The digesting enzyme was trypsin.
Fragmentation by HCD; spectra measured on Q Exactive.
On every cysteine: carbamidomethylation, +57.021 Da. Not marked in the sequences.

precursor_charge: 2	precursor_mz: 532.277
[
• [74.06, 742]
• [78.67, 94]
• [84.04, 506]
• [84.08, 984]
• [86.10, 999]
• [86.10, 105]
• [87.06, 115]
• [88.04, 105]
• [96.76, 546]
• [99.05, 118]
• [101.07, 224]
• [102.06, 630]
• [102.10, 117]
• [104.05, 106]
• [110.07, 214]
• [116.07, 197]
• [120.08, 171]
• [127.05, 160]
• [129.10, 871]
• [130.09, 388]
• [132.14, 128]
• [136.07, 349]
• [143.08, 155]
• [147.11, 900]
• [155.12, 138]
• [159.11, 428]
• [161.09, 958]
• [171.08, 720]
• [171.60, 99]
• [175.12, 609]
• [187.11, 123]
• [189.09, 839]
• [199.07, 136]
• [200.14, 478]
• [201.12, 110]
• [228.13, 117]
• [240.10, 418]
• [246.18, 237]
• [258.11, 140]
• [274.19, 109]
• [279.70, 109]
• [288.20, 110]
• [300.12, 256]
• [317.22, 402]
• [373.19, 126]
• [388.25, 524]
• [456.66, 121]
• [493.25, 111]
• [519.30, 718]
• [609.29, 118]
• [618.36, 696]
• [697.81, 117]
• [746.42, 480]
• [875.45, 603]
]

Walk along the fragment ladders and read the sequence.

With m/z 532.277 and charge 2+, the precursor has a neutral mass of 1062.539 Da.

With water plus a proton (19.018) as the starting point, the y ladder from the C-terminus reads:
y1 147.11: +128.09 = K
y2 246.18: +99.07 = V
y3 317.22: +71.04 = A
y4 388.25: +71.03 = A
y5 519.30: +131.05 = M
y6 618.36: +99.06 = V
y7 746.42: +128.06 = Q
From the end of the y ladder to the whole peptide (MH+): 317.13 = perhaps M + W (order unknown)

These singly charged ions give only part of the sequence: [317.13]QVMAAVK.

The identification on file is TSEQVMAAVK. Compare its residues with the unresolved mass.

TSE weighs 317.122, for the gap of 317.13.
Its calculated mass is 1062.538 Da, and the precursor gives 1062.539.

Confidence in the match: 99%
Assignments:
* 74.06 = a1
* 84.04 = imm E-H2O
* 84.08 = imm K-NH3
* 101.07 = imm Q
* 102.06 = imm E
* 104.05 = imm M
* 129.10 = y1-H2O
* 130.09 = y1-NH3
* 143.08 = internal AA
* 147.11 = y1
* 161.09 = a2
* 171.08 = b2-H2O
* 189.09 = b2
* 200.14 = internal QV-CO
* 228.13 = internal QV
* 240.10 = internal EQ-H2O
* 246.18 = y2
* 258.11 = internal EQ
* 300.12 = b3-H2O
* 317.22 = y3
* 373.19 = internal VMAA
* 388.25 = y4
* 519.30 = y5
* 618.36 = y6
* 746.42 = y7